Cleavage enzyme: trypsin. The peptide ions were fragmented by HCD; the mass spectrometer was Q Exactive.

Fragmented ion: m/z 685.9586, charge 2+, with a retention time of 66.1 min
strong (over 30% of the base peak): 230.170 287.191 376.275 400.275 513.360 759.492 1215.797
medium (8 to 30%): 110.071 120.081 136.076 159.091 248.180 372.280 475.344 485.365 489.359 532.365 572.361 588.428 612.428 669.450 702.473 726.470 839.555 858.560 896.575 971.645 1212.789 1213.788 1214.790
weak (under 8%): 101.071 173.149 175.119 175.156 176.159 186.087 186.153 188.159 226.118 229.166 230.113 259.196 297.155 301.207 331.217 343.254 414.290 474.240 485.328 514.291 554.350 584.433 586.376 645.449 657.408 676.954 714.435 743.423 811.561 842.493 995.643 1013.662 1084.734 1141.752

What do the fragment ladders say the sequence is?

The precursor ion (m/z 685.9586, charge 2+) has a neutral mass of 1369.903 Da.

The y ladder begins at 19.018 (water plus a proton) and is read from the C-terminus:
y1 376.275: +357.257 = K(+229.16)
y2 475.344: +99.069 = V
y3 532.365: +57.021 = G
y4 645.449: +113.084 = L/I
y5 702.473: +57.024 = G
y6 759.492: +57.019 = G
y7 858.560: +99.068 = V
y8 971.645: +113.085 = L/I
y9 1084.734: +113.089 = L/I
Delta (MH+ - last y): 286.18 = G with the terminal +229.16

Take a proton (1.007) as the start and read the b series from the N-terminus:
b1 287.191: +286.184 = G with the terminal +229.16
b2 400.275: +113.084 = L/I
b3 513.360: +113.085 = L/I
b4 612.428: +99.068 = V
b5 669.450: +57.022 = G
b6 726.470: +57.020 = G
b7 839.555: +113.085 = L/I
b8 896.575: +57.020 = G
b9 995.643: +99.068 = V
Whole peptide (MH+, less water) minus the last b ion: 357.26 = K(+229.16)

The match is (+229.16)-GLLVGGLGVK(+229.16) (calculated mass 1369.906 Da). The steps do not tell L from I, so the letters chosen there are not shown by the ladders.

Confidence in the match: 0.99
Ion assignments:
230.17  whole tag
259.20  a1
287.19  b1
372.28  a2
376.28  y1
400.28  b2
475.34  y2
485.37  a3
513.36  b3
532.37  y3
584.43  a4
612.43  b4
645.45  y4
669.45  b5
676.95  precursor-18(2+)
702.47  y5
726.47  b6
759.49  y6
811.56  a7
839.56  b7
858.56  y7
896.58  b8
971.65  y8
995.64  b9
1084.73  y9